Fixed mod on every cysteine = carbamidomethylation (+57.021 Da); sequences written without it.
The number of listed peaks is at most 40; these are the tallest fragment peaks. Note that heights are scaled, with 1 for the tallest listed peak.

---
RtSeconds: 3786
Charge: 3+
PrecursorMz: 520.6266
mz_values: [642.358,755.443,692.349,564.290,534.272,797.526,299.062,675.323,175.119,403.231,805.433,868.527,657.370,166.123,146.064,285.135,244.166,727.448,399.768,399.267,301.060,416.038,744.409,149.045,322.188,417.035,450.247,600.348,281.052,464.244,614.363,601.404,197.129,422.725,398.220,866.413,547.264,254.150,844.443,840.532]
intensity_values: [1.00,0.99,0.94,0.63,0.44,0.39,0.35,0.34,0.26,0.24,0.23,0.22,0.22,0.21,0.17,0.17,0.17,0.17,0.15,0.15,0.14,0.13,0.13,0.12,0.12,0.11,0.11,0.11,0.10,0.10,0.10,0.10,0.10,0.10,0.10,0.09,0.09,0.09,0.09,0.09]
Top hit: LRSVGELLQNQFR
Assignment confidence: 99%
Formula: C68H114N22O20
Mass error: -0.0 ppm
Share of listed intensity explained: 55%
Neutral mass: 1558.858 Da
Stretches of unproven order: L1-E6
Fragment annotation: 642.358 is b6, 755.443 is b7, 692.349 is y5, 564.290 is y4, 675.323 is y5-NH3, 175.119 is y1, 805.433 is y6, 868.527 is b8, 727.448 is a7, 322.188 is y2, 450.247 is y3, 614.363 is a6, 547.264 is y4-NH3, 840.532 is a8

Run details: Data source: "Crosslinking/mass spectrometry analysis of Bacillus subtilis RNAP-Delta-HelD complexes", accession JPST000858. Conditions of this sample: organism: Bacillus subtilis; material: purified RNA polymerase complex; genotype: RNAP from helD and rpoE (delta) deletion strain; treatment: none (RNAP alone); extract: unfractionated digest (10%). Digestion was done with trypsin. Spectra from Orbitrap Fusion Lumos.